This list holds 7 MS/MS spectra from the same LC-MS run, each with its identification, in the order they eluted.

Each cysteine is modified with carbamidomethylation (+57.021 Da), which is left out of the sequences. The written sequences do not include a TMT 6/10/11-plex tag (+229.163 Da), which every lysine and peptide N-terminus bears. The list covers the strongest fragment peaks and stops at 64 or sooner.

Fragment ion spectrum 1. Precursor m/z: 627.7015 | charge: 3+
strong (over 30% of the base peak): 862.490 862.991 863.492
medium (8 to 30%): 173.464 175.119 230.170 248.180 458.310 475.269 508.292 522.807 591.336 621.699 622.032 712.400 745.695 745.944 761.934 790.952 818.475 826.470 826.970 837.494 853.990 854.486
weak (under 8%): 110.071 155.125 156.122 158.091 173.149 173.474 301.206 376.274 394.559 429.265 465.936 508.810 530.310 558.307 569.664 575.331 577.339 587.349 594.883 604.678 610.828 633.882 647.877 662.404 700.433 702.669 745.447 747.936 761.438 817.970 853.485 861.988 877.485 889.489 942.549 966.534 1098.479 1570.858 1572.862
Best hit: AGAEKEHLEVLAR (high)
Taxon: Chaetomium thermophilum; Residues the ladder does not order: G2-A3
Fragment assignments: 175.119 y1 | 458.310 y4 | 587.349 y5 | 700.433 y6 | 837.494 y7 | 966.534 y8 | 662.404 y9^2 | 790.952 y12^2 | 301.206 b1 | 429.265 b3 | 558.307 b4 | 522.807 b6^2 | 591.336 b7^2 | 647.877 b8^2 | 712.400 b9^2 | 761.934 b10^2 | 818.475 b11^2 | 853.990 b12^2 | 158.091 y1-NH3 | 530.310 a4 | 621.699 prec-H2O^3 | 622.032 prec-NH3^3 | 110.071 H immonium | 230.170 intact tag | 854.486 b12^2 13C

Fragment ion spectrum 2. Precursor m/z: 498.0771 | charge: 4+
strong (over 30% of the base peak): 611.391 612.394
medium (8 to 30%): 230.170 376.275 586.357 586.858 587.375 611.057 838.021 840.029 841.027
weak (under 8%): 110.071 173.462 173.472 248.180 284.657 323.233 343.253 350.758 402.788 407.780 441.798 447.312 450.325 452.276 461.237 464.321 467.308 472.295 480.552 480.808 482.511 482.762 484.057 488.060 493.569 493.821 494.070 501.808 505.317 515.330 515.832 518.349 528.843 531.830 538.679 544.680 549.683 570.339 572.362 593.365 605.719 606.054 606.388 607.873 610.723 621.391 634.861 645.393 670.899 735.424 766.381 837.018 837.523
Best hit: LKNLEEAKK (fairly high)
Taxon: Chaetomium thermophilum; Residues the ladder does not order: A7-K8
Fragment assignments: 376.275 y1 | 402.788 y3^2 | 467.308 y4^2 | 531.830 y5^2 | 645.393 y7^2 | 549.683 y8^3 | 343.253 b1 | 350.758 b2^2 | 407.780 b3^2 | 464.321 b4^2 | 528.843 b5^2 | 593.365 b6^2 | 538.679 b8^3 | 493.569 prec-H2O^4 | 493.821 prec-NH3^4 | 230.170 intact tag | 494.070 prec-NH3^4 13C

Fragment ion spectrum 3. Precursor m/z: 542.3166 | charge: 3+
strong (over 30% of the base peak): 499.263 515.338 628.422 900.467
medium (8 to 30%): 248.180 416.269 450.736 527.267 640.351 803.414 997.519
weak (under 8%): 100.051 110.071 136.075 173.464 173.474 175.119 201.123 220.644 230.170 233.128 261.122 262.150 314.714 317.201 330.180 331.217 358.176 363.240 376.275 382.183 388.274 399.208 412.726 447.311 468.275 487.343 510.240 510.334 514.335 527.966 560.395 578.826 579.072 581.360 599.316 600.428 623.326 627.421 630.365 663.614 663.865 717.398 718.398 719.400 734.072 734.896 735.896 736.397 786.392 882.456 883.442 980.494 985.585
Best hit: SVVLPPYLQHSR (high)
Taxon: Chaetomium thermophilum; Residues the ladder does not order: none
Fragment assignments: 175.119 y1 | 262.150 y2 | 399.208 y3 | 527.267 y4 | 640.351 y5 | 803.414 y6 | 900.467 y7 | 450.736 y7^2 | 997.519 y8 | 499.263 y8^2 | 317.201 b1 | 416.269 b2 | 515.338 b3 | 628.422 b4 | 985.585 b7 | 382.183 y3-NH3 | 510.240 y4-NH3 | 623.326 y5-NH3 | 786.392 y6-NH3 | 882.456 y7-H2O | 883.442 y7-NH3 | 980.494 y8-NH3 | 717.398 b11-NH3^2 | 388.274 a2 | 487.343 a3 | 600.428 a4 | 233.128 int PY-CO | 261.122 int PY | 358.176 int PPY | 599.316 int PPYLQ | 110.071 H immonium | 136.075 Y immonium | 230.170 intact tag

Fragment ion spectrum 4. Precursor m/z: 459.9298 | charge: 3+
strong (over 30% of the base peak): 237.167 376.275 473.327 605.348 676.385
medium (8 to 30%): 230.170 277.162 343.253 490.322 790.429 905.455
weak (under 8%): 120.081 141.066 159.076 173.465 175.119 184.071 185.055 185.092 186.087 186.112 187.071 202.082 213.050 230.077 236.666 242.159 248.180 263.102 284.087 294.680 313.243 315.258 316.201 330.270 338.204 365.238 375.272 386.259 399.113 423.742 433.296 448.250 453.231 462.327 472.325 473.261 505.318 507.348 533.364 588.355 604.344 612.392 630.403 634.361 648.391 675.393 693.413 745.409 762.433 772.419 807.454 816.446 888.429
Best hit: LFDANDPK (high)
Taxon: Chaetomium thermophilum; Residues the ladder does not order: none
Fragment assignments: 376.275 y1 | 473.327 y2 | 237.167 y2^2 | 588.355 y3 | 294.680 y3^2 | 343.253 b1 | 490.322 b2 | 605.348 b3 | 676.385 b4 | 790.429 b5 | 905.455 b6 | 772.419 b5-H2O | 888.429 b6-NH3 | 315.258 a1 | 462.327 a2 | 648.391 a4 | 762.433 a5 | 159.076 int DA-CO | 186.087 int AN | 187.071 int DA | 202.082 int ND-CO | 230.077 int ND | 263.102 int FD | 120.081 F immonium | 230.170 intact tag

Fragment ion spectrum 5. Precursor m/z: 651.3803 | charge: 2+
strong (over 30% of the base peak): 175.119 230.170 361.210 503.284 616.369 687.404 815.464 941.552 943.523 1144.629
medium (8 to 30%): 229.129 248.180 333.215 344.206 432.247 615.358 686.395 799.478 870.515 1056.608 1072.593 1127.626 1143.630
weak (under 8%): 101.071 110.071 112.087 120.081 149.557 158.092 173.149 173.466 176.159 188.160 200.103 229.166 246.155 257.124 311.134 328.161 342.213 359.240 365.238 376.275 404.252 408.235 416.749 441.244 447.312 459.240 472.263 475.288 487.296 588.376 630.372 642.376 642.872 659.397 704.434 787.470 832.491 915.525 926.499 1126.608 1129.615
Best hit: MAALAQQIAR (high)
Taxon: Chaetomium thermophilum; Residues the ladder does not order: none
Fragment assignments: 175.119 y1 | 246.155 y2 | 359.240 y3 | 487.296 y4 | 615.358 y5 | 686.395 y6 | 799.478 y7 | 870.515 y8 | 941.552 y9 | 361.210 b1 | 432.247 b2 | 503.284 b3 | 616.369 b4 | 687.404 b5 | 815.464 b6 | 943.523 b7 | 1056.608 b8 | 158.092 y1-NH3 | 229.129 y2-NH3 | 342.213 y3-NH3 | 926.499 b7-NH3 | 333.215 a1 | 404.252 a2 | 475.288 a3 | 588.376 a4 | 787.470 a6 | 915.525 a7 | 642.376 prec-H2O^2 | 642.872 prec-NH3^2 | 200.103 int AQ | 257.124 int QQ | 328.161 int AQQ | 441.244 int LAQQ | 101.071 Q immonium | 112.087 R-NH3 immonium | 230.170 intact tag

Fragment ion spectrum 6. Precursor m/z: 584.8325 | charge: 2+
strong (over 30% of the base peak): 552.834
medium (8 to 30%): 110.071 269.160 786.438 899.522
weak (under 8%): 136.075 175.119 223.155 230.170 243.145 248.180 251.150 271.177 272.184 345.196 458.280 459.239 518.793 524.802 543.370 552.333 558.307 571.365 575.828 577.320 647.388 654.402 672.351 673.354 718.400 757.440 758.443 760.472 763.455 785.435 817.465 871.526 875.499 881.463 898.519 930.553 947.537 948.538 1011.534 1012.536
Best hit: DLIM[+15.9949]YIR (fairly high)
Taxon: Chaetomium thermophilum; Residues the ladder does not order: none
Fragment assignments: 175.119 y1 | 345.196 b1 | 458.280 b2 | 571.365 b3 | 718.400 b4 | 881.463 b5 | 271.177 y2-NH3 | 647.388 y5-CH4SO | 760.472 y6-CH4SO | 654.402 b4-CH4SO | 817.465 b5-CH4SO | 930.553 b6-CH4SO | 543.370 a3 | 552.834 prec-CH4SO^2 | 575.828 prec-H2O^2 | 136.075 Y immonium | 230.170 intact tag

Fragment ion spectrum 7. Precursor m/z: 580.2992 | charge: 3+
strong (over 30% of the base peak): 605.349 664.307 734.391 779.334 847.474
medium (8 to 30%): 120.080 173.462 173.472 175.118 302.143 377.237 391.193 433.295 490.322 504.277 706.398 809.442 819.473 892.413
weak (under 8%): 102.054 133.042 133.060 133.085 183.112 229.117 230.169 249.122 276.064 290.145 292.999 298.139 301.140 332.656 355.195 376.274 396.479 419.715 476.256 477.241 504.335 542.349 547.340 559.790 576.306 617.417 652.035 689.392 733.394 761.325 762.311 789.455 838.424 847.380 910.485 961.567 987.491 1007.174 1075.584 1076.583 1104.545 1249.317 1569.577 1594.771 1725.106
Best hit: FLDELLDCLTDR (high)
Taxon: Chaetomium thermophilum; Residues the ladder does not order: none
Fragment assignments: 175.118 y1 | 290.145 y2 | 391.193 y3 | 504.277 y4 | 664.307 y5 | 332.656 y5^2 | 779.334 y6 | 892.413 y7 | 377.237 b1 | 490.322 b2 | 605.349 b3 | 734.391 b4 | 847.474 b5 | 1075.584 b7 | 761.325 y6-H2O | 762.311 y6-NH3 | 987.491 y8-H2O | 706.398 a4 | 229.117 int LD | 276.064 int DC | 102.054 E immonium | 120.080 F immonium | 133.042 C(cam) immonium | 230.169 intact tag | 1076.583 b7 13C

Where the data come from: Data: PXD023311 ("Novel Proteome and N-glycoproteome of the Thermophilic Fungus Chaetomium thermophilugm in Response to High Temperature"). The sample under study is from Thermochaetoides thermophila. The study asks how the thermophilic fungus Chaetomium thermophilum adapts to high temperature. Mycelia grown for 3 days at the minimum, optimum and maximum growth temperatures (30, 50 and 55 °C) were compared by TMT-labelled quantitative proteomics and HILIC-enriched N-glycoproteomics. Experimental condition: strain: CGMCC 3.17990; material: mycelium; medium: CCM medium; time: 3 days growth; temperature: 30, 50 and 55 °C mixed in one TMT set; fraction: 16. Protease: trypsin. The spectra come from Q Exactive Plus, and fragmentation was by HCD.